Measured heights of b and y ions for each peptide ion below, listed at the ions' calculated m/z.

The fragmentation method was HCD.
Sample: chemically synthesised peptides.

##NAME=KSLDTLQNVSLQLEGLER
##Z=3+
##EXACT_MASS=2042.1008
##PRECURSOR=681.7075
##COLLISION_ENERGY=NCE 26
idx m/z интенсивность отнесение
1 175.119 0.09 y1
2 216.134 0.01 b2
3 304.162 0.13 y2
4 329.218 0.04 b3
5 329.692 0.01 b6++
6 358.701 0.06 y6++
7 393.721 0.08 b7++
8 417.246 0.07 y3
9 422.730 0.12 y7++
10 444.245 0.07 b4
11 450.743 0.38 b8++
12 474.267 0.68 y4
13 479.272 0.12 y8++
14 500.277 0.31 b9++
15 522.788 0.06 y9++
16 543.793 0.32 b10++
17 545.293 0.10 b5
18 572.322 0.03 y10++
19 600.335 0.08 b11++
20 603.310 0.99 y5
21 658.377 0.20 b6
22 664.364 0.22 b12++
23 716.394 1.00 y6
24 720.906 0.15 b13++
25 785.428 0.04 b14++
26 786.436 0.29 b7
27 844.452 0.94 y7
28 900.479 0.58 b8
29 957.536 0.40 y8
30 999.547 0.30 b9
31 1044.568 0.98 y9
32 1086.579 0.25 b10
33 1143.637 0.06 y10
34 1199.663 0.15 b11
35 1257.680 0.05 y11
36 1327.722 0.08 b12

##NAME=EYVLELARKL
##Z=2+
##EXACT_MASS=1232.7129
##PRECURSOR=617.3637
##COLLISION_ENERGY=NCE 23
idx m/z интенсивность отнесение
1 132.102 0.17 y1
2 260.197 0.14 y2
3 293.113 1.00 b2
4 392.182 0.59 b3
5 416.298 0.10 y3
6 471.311 0.21 y8++
7 487.335 0.28 y4
8 505.266 0.13 b4
9 600.419 0.33 y5
10 634.308 0.15 b5
11 729.462 0.47 y6
12 842.546 0.51 y7
13 941.614 0.14 y8

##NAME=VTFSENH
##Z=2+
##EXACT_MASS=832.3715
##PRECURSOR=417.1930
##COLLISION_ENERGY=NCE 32
idx m/z интенсивность отнесение
1 156.077 1.00 y1
2 201.123 0.42 b2
3 270.120 0.68 y2
4 317.135 0.03 y5++
5 399.162 0.22 y3
6 486.194 0.92 y4
7 633.263 0.76 y5
8 734.310 0.44 y6

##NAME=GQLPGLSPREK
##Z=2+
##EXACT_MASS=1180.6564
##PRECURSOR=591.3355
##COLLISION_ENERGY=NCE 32
idx m/z интенсивность отнесение
1 147.113 0.04 y1
2 186.087 0.79 b2
3 299.171 0.12 b3
4 365.216 0.01 y6++
5 393.727 0.02 y7++
6 442.253 0.76 y8++
7 498.795 0.13 y9++
8 529.309 0.07 y4
9 566.330 0.01 b6
10 616.341 0.13 y5
11 653.362 0.01 b7
12 729.425 0.04 y6
13 786.447 0.12 y7
14 883.500 1.00 y8
15 996.584 0.07 y9

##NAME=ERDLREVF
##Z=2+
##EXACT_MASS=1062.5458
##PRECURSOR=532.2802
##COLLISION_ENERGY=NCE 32
idx m/z интенсивность отнесение
1 166.086 0.40 y1
2 400.206 0.40 b6++
3 401.178 0.60 b3
4 449.741 0.40 b7++
5 467.759 1.00 y7++
6 663.382 0.60 y5
7 778.409 0.40 y6

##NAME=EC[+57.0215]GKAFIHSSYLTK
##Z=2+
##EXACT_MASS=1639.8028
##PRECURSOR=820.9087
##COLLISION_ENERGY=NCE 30
idx m/z интенсивность отнесение
1 147.113 0.29 y1
2 248.160 0.81 y2
3 290.081 0.34 b2
4 347.102 0.09 b3
5 361.245 0.34 y3
6 472.226 0.03 b8++
7 475.197 0.15 b4
8 515.742 0.04 b9++
9 524.308 0.22 y4
10 546.234 0.30 b5
11 559.258 0.06 b10++
12 583.814 0.04 y10++
13 611.340 0.25 y5
14 640.790 0.15 b11++
15 647.861 0.13 y11++
16 676.372 0.31 y12++
17 693.302 0.22 b6
18 697.332 0.10 b12++
19 698.372 0.67 y6
20 747.856 0.18 b13++
21 756.387 0.33 y13++
22 806.387 0.29 b7
23 835.431 1.00 y7
24 943.445 0.26 b8
25 948.515 0.50 y8
26 1030.477 0.09 b9
27 1095.583 0.66 y9
28 1117.510 0.03 b10
29 1166.620 0.76 y10
30 1280.573 0.08 b11
31 1294.715 0.07 y11
32 1351.737 0.24 y12
33 1393.657 0.17 b12
34 1494.705 0.03 b13

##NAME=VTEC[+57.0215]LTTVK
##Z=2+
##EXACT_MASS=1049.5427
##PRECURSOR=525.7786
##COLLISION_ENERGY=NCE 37
idx m/z интенсивность отнесение
1 147.113 0.41 y1
2 201.123 0.53 b2
3 246.181 0.28 y2
4 330.166 0.02 b3
5 347.229 0.56 y3
6 361.199 0.06 y6++
7 448.277 0.77 y4
8 490.197 0.02 b4
9 561.361 0.49 y5
10 603.281 0.02 b5
11 721.391 1.00 y6
12 805.376 0.02 b7
13 850.434 0.91 y7
14 951.482 0.70 y8

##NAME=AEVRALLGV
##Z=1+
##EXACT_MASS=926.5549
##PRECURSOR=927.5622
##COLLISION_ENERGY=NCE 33
idx m/z интенсивность отнесение
1 201.087 0.07 b2
2 288.192 0.02 y3
3 300.155 0.04 b3
4 456.257 0.16 b4
5 527.294 0.06 b5
6 628.414 0.14 y6
7 640.378 0.06 b6
8 727.482 1.00 y7
9 753.462 0.07 b7
10 810.483 0.06 b8

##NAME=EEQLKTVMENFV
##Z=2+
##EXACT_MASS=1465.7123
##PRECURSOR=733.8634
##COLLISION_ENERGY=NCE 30
idx m/z интенсивность отнесение
1 118.086 0.13 y1
2 259.092 0.20 b2
3 265.155 1.00 y2
4 379.198 0.14 y3
5 387.151 0.41 b3
6 500.235 0.17 b4
7 675.324 0.26 b11++
8 729.378 0.10 b6
9 828.446 0.27 b7
10 959.487 0.23 b8
11 967.492 0.28 y8
12 1088.529 0.37 b9
13 1202.572 0.57 b10

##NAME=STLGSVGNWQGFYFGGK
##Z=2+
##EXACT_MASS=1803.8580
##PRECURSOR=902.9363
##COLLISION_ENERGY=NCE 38
idx m/z интенсивность отнесение
1 147.113 0.18 y1
2 189.087 0.29 b2
3 204.134 0.31 y2
4 261.156 1.00 y3
5 359.193 0.09 b4
6 408.224 0.95 y4
7 446.225 0.04 b5
8 571.287 0.73 y5
9 718.356 0.18 y6
10 775.377 0.65 y7
11 902.437 0.02 b9
12 903.436 0.17 y8
13 1089.515 0.17 y9
14 1203.558 0.04 y10
15 1260.580 0.18 y11
16 1359.648 0.02 y12
17 1503.702 0.03 y14

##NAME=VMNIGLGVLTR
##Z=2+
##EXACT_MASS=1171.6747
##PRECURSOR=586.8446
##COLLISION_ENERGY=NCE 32
idx m/z интенсивность отнесение
1 175.119 0.05 y1
2 231.116 0.26 b2
3 276.167 0.04 y2
4 345.159 0.45 b3
5 389.251 0.07 y3
6 458.243 0.02 b4
7 488.319 0.04 y4
8 515.265 0.01 b5
9 545.341 0.36 y5
10 658.425 0.15 y6
11 715.446 1.00 y7
12 828.530 0.19 y8
13 942.573 0.45 y9
14 1073.614 0.04 y10

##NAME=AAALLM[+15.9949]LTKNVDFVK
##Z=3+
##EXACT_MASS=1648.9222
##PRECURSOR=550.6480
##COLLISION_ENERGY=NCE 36
idx m/z интенсивность отнесение
1 143.081 1.00 b2
2 147.113 0.45 y1
3 197.128 0.08 y3++
4 214.119 0.35 b3
5 246.181 0.21 y2
6 327.203 0.03 b4
7 393.250 0.27 y3
8 425.245 0.03 y7++
9 475.769 0.07 y8++
10 508.277 0.16 y4
11 532.311 0.07 y9++
12 605.829 0.20 y10++
13 607.345 0.08 y5
14 662.371 0.32 y11++
15 718.913 0.14 y12++
16 721.388 0.21 y6
17 754.431 0.19 y13++
18 789.950 0.02 y14++
19 849.483 0.19 y7
20 929.549 0.02 b9
21 950.531 0.34 y8
22 1063.615 0.29 y9
23 1210.650 0.07 y10